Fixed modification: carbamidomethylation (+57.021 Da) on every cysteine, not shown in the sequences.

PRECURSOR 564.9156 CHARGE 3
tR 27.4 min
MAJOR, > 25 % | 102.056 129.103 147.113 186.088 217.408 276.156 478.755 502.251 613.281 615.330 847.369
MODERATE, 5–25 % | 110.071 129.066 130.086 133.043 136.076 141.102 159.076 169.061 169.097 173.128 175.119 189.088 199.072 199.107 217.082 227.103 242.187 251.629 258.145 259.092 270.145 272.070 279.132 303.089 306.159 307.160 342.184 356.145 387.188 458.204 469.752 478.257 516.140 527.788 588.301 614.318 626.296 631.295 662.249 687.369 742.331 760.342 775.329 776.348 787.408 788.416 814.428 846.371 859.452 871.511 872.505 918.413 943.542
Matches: {"LKECEDASEEPEEK": 0.99}
Precursor mass error: +3.2 ppm; Intensity explained: 48%
Assigned peaks: y(4) = 502.251; y(1)-H2O = 129.103; imm. E = 102.056; y(7) = 847.369; y(2) = 276.156; y(1) = 147.113; y(5)-H2O = 613.281; y(2)-H2O = 258.145; y(5) = 631.295; y(6) = 760.342; internal-EEP = 356.145; b(6) = 775.329; y(3)-H2O = 387.188; y(1)-NH3 = 130.086; y(4)++ = 251.629; b(7) = 846.371; b(2) = 242.187; b(8)-H2O++ = 458.204; y(6)-H2O = 742.331; y(8) = 918.413; imm. C(cam) = 133.043

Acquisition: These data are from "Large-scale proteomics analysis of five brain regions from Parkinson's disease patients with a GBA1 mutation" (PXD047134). Species: Homo sapiens. Experimental condition: material: brain tissue; clinical group: idiopathic Parkinson's disease. The enzyme used for digestion was trypsin. Setup: Q Exactive HF, HCD.